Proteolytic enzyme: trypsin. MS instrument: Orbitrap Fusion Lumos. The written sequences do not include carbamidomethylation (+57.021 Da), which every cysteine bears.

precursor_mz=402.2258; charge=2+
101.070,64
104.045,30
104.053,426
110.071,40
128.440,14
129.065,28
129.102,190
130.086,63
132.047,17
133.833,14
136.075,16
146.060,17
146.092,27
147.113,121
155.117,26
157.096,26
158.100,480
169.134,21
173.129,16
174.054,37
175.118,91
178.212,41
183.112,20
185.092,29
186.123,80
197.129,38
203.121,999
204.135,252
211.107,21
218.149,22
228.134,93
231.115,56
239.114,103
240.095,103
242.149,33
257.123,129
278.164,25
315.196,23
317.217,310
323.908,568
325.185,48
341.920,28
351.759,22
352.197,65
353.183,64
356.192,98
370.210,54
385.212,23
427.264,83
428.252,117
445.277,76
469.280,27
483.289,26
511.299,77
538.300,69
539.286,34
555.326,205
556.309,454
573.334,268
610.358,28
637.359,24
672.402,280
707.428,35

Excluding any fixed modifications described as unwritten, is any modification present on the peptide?
No reportable modification.

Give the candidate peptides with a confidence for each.
MVQQLGK
ID confidence: 99%

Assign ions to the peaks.
101.070: immonium Q, 104.053: immonium M, 129.102: y1-18, 130.086: y1-17, 147.113: y1, 186.123: y2-18, 203.121: a2, 204.135: y2, 228.134: int VQ, 231.115: b2, 242.149: int QL, 257.123: int QQ, 317.217: y3, 356.192: int VQQ, 370.210: int QQL, 427.264: y4-18, 428.252: y4-17, 445.277: y4, 556.309: y5-17, 573.334: y5, 672.402: y6

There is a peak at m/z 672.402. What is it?
Peak at m/z 672.402, assigned y6: the last 6 residues (VQQLGK), charge 1+.

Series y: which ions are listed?
y1, y2, y3, y4, y5 and y6.